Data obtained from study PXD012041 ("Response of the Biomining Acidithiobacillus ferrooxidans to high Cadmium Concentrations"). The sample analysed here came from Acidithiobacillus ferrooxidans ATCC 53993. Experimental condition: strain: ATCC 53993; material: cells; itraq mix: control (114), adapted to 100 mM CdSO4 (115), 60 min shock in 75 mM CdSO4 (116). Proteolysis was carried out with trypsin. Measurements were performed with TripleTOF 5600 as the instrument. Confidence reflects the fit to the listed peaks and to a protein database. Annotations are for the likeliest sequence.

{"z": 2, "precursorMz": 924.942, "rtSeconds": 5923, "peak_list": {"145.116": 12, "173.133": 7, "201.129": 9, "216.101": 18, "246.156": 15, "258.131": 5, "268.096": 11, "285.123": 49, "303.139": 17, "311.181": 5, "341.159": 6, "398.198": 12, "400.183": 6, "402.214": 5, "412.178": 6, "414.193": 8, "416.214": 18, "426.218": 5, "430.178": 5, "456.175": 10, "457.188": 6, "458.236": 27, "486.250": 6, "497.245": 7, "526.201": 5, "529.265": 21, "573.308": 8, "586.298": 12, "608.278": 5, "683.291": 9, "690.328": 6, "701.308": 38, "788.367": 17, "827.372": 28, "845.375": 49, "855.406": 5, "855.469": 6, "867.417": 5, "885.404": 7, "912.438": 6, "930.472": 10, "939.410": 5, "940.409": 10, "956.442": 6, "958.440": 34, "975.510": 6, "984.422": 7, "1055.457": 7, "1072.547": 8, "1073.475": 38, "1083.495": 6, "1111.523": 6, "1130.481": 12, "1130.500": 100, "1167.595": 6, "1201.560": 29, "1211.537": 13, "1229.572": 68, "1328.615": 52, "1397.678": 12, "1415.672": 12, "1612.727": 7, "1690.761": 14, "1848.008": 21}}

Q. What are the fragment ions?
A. b1 at 246.156, y4-H2O at 416.214, b3 at 458.236, b4 at 529.265, b5 at 586.298, b6 at 701.308, b7 at 788.367, b8-H2O at 827.372, b8 at 845.375, b10-H2O at 1055.457, b10 at 1073.475, b11 at 1130.500, b12 at 1229.572, b14-H2O at 1397.678, b14 at 1415.672, b16-H2O at 1612.727

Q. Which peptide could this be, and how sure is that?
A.
  [iTRAQ4plex]-TPDAGDSGLDGVVSQSLS [99%]